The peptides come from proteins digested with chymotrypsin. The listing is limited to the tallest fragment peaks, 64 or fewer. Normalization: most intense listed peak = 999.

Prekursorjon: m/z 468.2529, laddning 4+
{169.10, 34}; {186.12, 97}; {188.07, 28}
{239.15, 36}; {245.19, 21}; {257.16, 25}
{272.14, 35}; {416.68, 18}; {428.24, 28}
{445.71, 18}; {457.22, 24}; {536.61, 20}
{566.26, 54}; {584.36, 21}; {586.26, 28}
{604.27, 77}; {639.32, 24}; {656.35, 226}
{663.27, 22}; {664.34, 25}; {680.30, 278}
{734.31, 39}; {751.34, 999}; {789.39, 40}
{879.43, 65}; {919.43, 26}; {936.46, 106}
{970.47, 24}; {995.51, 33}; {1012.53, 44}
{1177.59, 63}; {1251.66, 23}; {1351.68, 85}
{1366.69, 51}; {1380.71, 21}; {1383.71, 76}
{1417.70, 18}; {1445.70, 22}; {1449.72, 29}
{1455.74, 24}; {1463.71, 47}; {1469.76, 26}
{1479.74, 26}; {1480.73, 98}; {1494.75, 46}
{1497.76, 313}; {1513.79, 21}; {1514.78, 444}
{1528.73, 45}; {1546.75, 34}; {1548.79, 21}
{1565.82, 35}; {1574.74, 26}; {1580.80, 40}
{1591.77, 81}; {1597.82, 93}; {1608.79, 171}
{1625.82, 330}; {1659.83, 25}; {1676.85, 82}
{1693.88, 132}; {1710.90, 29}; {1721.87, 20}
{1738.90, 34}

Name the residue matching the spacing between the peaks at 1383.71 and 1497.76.
Here the gap is 114.05, a match for asparagine (N) with its residue mass of 114.04.

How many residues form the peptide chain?
It contains 15 residues.

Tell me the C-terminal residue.
L/I, that is, leucine or isoleucine.

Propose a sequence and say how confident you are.
1. RDRIDEARKENNQLL | very strong

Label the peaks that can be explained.
* 245.19 = y2+
* 272.14 = b2+
* 428.24 = b3+
* 639.32 = b5-NH3+
* 656.35 = b5+
* 995.51 = b8-NH3+
* 1012.53 = b8+
* 1251.66 = b10-H2O+
* 1366.69 = b11-NH3+
* 1383.71 = b11+
* 1469.76 = a12+
* 1479.74 = b12-H2O+
* 1480.73 = b12-NH3+
* 1497.76 = b12+
* 1597.82 = a13+
* 1608.79 = b13-NH3+
* 1625.82 = b13+
* 1710.90 = a14+
* 1721.87 = b14-NH3+
* 1738.90 = b14+

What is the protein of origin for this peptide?
Membrane insertase YidC/Oxa/ALB C-terminal domain-containing protein (oxa-1, O02207), residues 146 to 160.

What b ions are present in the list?
b2, b3, b5, b8, b11, b12, b13 and b14.